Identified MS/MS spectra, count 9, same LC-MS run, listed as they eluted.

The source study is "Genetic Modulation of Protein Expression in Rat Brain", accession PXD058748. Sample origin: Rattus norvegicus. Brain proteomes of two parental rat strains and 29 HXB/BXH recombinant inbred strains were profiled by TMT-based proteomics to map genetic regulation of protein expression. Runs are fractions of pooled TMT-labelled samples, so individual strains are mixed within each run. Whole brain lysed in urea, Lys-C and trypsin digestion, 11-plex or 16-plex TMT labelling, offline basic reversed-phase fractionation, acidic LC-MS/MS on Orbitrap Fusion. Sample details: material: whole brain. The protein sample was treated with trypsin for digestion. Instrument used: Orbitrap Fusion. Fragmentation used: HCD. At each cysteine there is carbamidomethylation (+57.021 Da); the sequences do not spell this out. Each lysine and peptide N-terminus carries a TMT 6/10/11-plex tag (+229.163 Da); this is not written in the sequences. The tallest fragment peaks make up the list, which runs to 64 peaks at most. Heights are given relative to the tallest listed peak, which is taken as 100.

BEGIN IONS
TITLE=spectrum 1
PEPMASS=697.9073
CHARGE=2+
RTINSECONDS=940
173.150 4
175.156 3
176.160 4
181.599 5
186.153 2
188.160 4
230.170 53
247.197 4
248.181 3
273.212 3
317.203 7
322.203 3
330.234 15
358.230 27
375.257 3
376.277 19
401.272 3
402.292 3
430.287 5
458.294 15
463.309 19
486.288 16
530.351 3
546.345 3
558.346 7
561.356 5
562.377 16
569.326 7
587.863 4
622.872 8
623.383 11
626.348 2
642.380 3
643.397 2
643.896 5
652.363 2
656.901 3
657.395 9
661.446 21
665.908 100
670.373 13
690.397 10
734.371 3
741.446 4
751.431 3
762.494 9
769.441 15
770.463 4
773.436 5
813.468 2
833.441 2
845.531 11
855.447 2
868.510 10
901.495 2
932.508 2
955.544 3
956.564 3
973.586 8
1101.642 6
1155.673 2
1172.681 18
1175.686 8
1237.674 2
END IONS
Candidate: QQM[+15.9949]TVVSK - near certain
Molecular formula: C54[13C]8H109N13[15N]2O18S; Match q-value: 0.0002; Source protein: Aminomethyltransferase (Amt, Q5XI85); Residues: 384-391
Ions assigned: 230.170: intact tag; 330.234: a1; 358.230: b1; 376.277: y1; 458.294: a2; 463.309: y2; 486.288: b2; 562.377: y3; 569.326: b3-64; 661.446: y4; 665.908: precursor-64(2+); 670.373: b4-64; 734.371: b4; 762.494: y5; 769.441: b5-64; 833.441: b5; 845.531: y6-64; 868.510: b6-64; 932.508: b6; 955.544: b7-64; 973.586: y7-64

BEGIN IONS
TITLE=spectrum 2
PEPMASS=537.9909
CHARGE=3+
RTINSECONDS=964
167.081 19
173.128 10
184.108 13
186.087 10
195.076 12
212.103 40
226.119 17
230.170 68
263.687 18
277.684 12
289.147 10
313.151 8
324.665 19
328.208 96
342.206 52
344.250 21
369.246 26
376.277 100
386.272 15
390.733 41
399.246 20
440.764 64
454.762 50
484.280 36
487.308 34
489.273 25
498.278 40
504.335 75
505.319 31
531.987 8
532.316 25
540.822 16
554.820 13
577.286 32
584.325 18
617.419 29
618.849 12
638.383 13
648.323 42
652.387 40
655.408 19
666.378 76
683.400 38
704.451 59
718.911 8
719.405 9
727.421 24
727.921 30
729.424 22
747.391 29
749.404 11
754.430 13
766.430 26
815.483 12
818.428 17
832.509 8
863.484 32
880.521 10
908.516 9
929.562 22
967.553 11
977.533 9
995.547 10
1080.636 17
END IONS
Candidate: RPAEPQSLQK - near certain
Molecular formula: C65[13C]8H124N18[15N]2O20; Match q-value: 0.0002; Source protein: Multiple C2 and transmembrane domain-containing protein 1 (Mctp1, D4ABL6); Residues: 217-226
Ions assigned: 226.119: internal-PQ; 230.170: intact tag; 277.684: b3(2+); 313.151: internal-PQS; 342.206: b4(2+); 376.277: y1; 386.272: b1; 390.733: b5(2+); 454.762: b6(2+); 487.308: y2-17; 489.273: b7-18(2+); 498.278: b7(2+); 504.335: y2; 531.987: precursor-18(3+); 532.316: precursor-17(3+); 554.820: b8(2+); 617.419: y3; 618.849: b9(2+); 655.408: a4; 666.378: b4-17; 683.400: b4; 704.451: y4; 815.483: y5-17; 832.509: y5; 880.521: a6; 908.516: b6; 929.562: y6; 967.553: a7; 977.533: b7-18; 995.547: b7

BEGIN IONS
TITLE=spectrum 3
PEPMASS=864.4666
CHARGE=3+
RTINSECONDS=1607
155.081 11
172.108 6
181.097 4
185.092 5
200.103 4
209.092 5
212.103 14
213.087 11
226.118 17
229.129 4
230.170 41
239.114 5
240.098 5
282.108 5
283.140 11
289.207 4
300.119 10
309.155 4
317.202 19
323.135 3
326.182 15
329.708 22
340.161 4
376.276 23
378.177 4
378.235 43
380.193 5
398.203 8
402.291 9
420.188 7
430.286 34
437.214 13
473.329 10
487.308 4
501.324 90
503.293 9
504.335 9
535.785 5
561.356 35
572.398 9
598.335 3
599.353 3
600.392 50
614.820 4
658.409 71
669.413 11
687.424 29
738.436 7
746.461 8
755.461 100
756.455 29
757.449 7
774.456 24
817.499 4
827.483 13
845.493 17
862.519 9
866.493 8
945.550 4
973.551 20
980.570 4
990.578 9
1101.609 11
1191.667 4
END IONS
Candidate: SLAVSSAQQPDSPGGPQPPGQK - near certain
Molecular formula: C106[13C]8H185N29[15N]2O37; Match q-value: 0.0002; Source protein: Intracellular hyaluronan-binding protein 4 (Habp4, A1L1K8); Residues: 97-118
Ions assigned: 155.081: internal-PG; 172.108: internal-AQ-28; 185.092: internal-SP; 200.103: internal-AQ; 212.103: internal-PGG; 213.087: internal-PD; 226.118: internal-QP; 230.170: intact tag; 282.108: internal-PDS-18; 283.140: internal-GPQ; 289.207: a1; 300.119: internal-PDS; 309.155: internal-PGGP; 317.202: b1; 329.708: y4(2+); 340.161: internal-GGPQ; 376.276: y1; 378.235: y5(2+); 380.193: internal-GPQP; 402.291: a2; 430.286: b2; 437.214: internal-PGGPQ; 473.329: a3; 487.308: y2-17; 501.324: b3; 504.335: y2; 561.356: y3; 572.398: a4; 600.392: b4; 658.409: y4; 669.413: b5-18; 687.424: b5; 738.436: y5-17; 746.461: a6; 755.461: y5; 774.456: b6; 817.499: a7; 827.483: b7-18; 845.493: b7; 866.493: y6-17; 973.551: b8; 980.570: y7; 1101.609: b9; 1191.667: y10

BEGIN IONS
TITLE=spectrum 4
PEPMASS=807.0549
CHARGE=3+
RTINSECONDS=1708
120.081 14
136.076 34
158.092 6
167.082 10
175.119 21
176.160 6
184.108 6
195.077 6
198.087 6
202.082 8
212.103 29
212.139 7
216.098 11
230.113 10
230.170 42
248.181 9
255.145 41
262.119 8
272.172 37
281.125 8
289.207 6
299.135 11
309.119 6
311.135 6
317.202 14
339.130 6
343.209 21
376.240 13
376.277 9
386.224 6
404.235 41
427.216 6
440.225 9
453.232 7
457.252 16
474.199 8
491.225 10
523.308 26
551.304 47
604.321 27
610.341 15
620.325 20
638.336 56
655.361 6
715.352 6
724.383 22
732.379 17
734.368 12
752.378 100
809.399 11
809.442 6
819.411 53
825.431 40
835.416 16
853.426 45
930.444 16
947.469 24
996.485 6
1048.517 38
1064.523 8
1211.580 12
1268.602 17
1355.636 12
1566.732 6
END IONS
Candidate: SSFSNTPNSGYTQSQFNAPR - near certain
Molecular formula: C101[13C]4H156N29[15N]O36; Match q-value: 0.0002; Source protein: Caprin-1 (Caprin1, Q5M9G3); Residues: 639-658
Ions assigned: 120.081: imm. F; 136.076: imm. Y; 158.092: y1-17; 175.119: y1; 184.108: internal-PN-28; 198.087: internal-NT-18; 202.082: internal-SN; 212.103: internal-PN; 216.098: internal-NT; 230.113: internal-TQ; 230.170: intact tag; 255.145: y2-17; 262.119: internal-FN; 272.172: y2; 281.125: internal-PNS-18; 289.207: a1; 299.135: internal-PNS; 317.202: b1; 343.209: y3; 376.240: a2; 386.224: b2-18; 404.235: b2; 440.225: y4-17; 457.252: y4; 491.225: internal-QSQF; 523.308: a3; 551.304: b3; 604.321: y5; 610.341: a4; 620.325: b4-18; 638.336: b4; 715.352: y6-17; 724.383: a5; 732.379: y6; 734.368: b5-18; 752.378: b5; 819.411: y7; 825.431: a6; 835.416: b6-18; 853.426: b6; 930.444: y8-17; 947.469: y8; 1048.517: y9; 1064.523: b8; 1211.580: y10; 1268.602: y11; 1355.636: y12; 1566.732: y14

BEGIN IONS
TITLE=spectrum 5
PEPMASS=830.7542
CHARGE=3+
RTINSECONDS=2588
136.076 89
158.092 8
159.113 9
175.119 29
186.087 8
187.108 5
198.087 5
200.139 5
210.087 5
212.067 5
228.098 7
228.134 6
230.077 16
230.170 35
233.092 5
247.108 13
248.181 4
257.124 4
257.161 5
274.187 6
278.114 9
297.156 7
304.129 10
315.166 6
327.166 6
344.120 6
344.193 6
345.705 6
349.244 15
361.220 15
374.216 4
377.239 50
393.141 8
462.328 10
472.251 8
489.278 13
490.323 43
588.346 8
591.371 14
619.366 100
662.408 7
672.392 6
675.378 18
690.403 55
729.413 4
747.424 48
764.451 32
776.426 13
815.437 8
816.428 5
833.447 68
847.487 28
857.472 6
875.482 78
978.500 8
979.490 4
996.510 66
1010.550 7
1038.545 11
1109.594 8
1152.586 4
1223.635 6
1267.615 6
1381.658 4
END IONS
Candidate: FIEAGQYNDNLYGTSVQSVR - near certain
Molecular formula: C107[13C]4H169N28[15N]O36; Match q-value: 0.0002; Source protein: Disks large homolog 2 (Dlg2, Q63622); Residues: 726-745
Ions assigned: 136.076: imm. Y; 158.092: y1-17; 159.113: internal-SV-28; 175.119: y1; 186.087: internal-GQ; 187.108: internal-SV; 200.139: internal-NL-28; 228.134: internal-NL; 230.077: internal-ND; 230.170: intact tag; 257.124: internal-AGQ; 257.161: y2-17; 274.187: y2; 278.114: internal-YN; 297.156: internal-SVQ-18; 315.166: internal-SVQ; 344.120: internal-NDN; 344.193: y3-17; 349.244: a1; 361.220: y3; 377.239: b1; 393.141: internal-YND; 462.328: a2; 472.251: y4-17; 489.278: y4; 490.323: b2; 588.346: y5; 591.371: a3; 619.366: b3; 662.408: a4; 672.392: b4-18; 675.378: y6; 690.403: b4; 729.413: b5-18; 747.424: b5; 776.426: y7; 815.437: y8-18; 816.428: y8-17; 833.447: y8; 847.487: a6; 857.472: b6-18; 875.482: b6; 978.500: y9-18; 979.490: y9-17; 996.510: y9; 1010.550: a7; 1038.545: b7; 1109.594: y10; 1152.586: b8; 1223.635: y11; 1267.615: b9; 1381.658: b10

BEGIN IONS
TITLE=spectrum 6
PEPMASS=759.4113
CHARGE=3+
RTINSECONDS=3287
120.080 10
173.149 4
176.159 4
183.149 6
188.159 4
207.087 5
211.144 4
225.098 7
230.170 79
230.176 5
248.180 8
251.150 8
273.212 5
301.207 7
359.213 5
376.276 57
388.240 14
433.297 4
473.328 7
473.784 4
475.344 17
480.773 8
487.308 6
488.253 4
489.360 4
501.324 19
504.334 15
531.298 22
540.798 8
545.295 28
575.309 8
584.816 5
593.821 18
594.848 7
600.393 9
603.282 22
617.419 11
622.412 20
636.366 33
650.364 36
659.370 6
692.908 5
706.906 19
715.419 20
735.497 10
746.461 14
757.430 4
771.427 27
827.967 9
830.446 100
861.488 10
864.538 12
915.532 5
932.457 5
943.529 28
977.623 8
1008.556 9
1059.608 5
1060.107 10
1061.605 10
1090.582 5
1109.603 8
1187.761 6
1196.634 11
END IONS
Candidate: ASIVDDIHSTFDELQK - near certain
Molecular formula: C95[13C]8H164N22[15N]2O33; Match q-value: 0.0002; Source protein: Tripartite motif-containing protein 2 (Trim2, D3ZQG6); Residues: 198-213
Ions assigned: 120.080: imm. F; 207.087: internal-HS-18; 225.098: internal-HS; 230.170: intact tag; 251.150: internal-IH; 273.212: a1; 301.207: b1; 376.276: y1; 388.240: b2; 473.328: a3; 487.308: y2-17; 501.324: b3; 504.334: y2; 540.798: b8(2+); 575.309: b9-18(2+); 600.393: b4; 617.419: y3; 715.419: b5; 746.461: y4; 830.446: b6; 861.488: y5; 915.532: a7; 943.529: b7; 1008.556: y6; 1109.603: y7; 1196.634: y8
Probably co-isolated: EEDKEPLIELFVK [z=3] - 475.344: y2; 488.253: b2; 603.282: b3; 622.412: y3; 735.497: y4; 864.538: y5; 977.623: y6; 1187.761: y8

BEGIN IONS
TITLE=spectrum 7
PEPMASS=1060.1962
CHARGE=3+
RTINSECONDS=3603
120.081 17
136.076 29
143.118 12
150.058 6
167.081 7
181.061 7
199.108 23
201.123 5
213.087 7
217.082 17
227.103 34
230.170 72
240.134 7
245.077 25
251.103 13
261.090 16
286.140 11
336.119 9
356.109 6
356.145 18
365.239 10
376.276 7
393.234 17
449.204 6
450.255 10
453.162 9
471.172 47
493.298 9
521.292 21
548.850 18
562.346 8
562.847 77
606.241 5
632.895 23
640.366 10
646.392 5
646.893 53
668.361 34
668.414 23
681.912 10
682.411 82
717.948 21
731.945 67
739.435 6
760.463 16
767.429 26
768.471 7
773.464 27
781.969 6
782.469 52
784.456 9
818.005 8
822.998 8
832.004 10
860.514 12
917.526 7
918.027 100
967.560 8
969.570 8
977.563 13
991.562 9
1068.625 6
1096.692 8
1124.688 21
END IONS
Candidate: YGAFVKPAAVTVGDFPEEDYGLDEM - near certain
Molecular formula: C140[13C]8H218N28[15N]2O45S; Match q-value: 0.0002
Ions assigned: 120.081: imm. F; 136.076: imm. Y; 150.058: y1; 199.108: internal-PE-28; 201.123: internal-VT; 217.082: internal-ED-28; 227.103: internal-PE; 230.170: intact tag; 240.134: internal-PAA; 245.077: internal-ED; 261.090: y2-18; 286.140: internal-GLD; 336.119: internal-DYG; 356.145: internal-PEE; 365.239: a1; 393.234: b1; 449.204: internal-DYGL; 450.255: b2; 471.172: internal-PEED; 493.298: a3; 521.292: b3; 562.847: b6(2+); 640.366: a4; 646.893: b8(2+); 668.361: b4; 682.411: b9(2+); 731.945: b10(2+); 739.435: a5; 767.429: b5; 773.464: b11-18(2+); 782.469: b11(2+); 822.998: b12-18(2+); 832.004: b12(2+); 860.514: b13(2+); 918.027: b14(2+); 991.562: b15(2+); 1096.692: a6; 1124.688: b6

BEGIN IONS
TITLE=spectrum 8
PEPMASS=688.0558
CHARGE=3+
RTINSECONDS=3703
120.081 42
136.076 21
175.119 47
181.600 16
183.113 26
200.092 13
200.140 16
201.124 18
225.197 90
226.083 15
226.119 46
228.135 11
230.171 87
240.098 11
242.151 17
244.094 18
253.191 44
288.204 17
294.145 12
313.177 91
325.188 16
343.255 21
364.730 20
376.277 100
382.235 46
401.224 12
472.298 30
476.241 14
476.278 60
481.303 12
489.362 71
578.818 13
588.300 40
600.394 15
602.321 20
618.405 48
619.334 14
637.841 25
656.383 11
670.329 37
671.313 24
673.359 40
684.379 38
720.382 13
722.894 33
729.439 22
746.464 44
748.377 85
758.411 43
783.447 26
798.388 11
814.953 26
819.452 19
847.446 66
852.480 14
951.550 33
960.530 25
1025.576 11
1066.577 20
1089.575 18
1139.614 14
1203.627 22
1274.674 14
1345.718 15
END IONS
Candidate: LEM[+15.9949]EVLENLQELK - near certain
Molecular formula: C85[13C]8H158N18[15N]2O29S; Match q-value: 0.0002
Ions assigned: 230.171: intact tag; 343.255: b1; 364.730: y4-18(2+); 376.277: y1; 472.298: b2; 489.362: y2; 600.394: y3-18; 618.405: y3; 619.334: b3; 684.379: b4-64; 720.382: a4; 729.439: y4-17; 746.464: y4; 748.377: b4; 783.447: b5-64; 819.452: a5; 847.446: b5; 960.530: b6; 1025.576: b7-64; 1089.575: b7; 1139.614: b8-64; 1203.627: b8

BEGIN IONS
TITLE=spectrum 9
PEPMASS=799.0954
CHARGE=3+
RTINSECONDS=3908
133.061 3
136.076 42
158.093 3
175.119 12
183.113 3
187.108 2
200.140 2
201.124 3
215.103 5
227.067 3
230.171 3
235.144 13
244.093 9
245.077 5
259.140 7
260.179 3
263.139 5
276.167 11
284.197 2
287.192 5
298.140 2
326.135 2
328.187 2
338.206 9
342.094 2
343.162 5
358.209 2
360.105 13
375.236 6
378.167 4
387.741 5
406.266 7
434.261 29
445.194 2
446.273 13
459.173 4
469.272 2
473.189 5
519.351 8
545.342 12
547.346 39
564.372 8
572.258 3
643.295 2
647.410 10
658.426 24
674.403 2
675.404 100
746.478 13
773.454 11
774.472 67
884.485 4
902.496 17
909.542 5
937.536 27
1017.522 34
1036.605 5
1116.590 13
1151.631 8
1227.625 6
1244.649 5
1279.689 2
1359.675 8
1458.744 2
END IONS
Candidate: GFIQVYVDQVDEDIVAVTR - near certain
Molecular formula: C105[13C]4H172N25[15N]O34; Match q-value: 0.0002; Source protein: Glycogen debranching enzyme (Agl, A6HVA9); Residues: 716-734
Ions assigned: 136.076: imm. Y; 158.093: y1-17; 175.119: y1; 183.113: internal-VT-18; 187.108: internal-VD-28; 201.124: internal-VT; 215.103: internal-VD; 227.067: internal-DE-18; 230.171: intact tag; 235.144: internal-VY-28; 244.093: internal-DQ; 245.077: internal-DE; 259.140: y2-17; 263.139: internal-VY; 276.167: y2; 284.197: internal-IVA; 287.192: b1; 328.187: internal-DIV; 342.094: internal-DED-18; 343.162: internal-VDQ; 358.209: y3-17; 360.105: internal-DED; 375.236: y3; 378.167: internal-YVD; 406.266: a2; 434.261: b2; 446.273: y4; 459.173: internal-VDED; 473.189: internal-DEDI; 519.351: a3; 545.342: y5; 547.346: b3; 647.410: a4; 658.426: y6; 675.404: b4; 746.478: a5; 773.454: y7; 774.472: b5; 884.485: y8-18; 902.496: y8; 909.542: a6; 937.536: b6; 1017.522: y9; 1036.605: b7; 1116.590: y10; 1151.631: b8; 1227.625: y11-17; 1244.649: y11; 1279.689: b9; 1359.675: y12; 1458.744: y13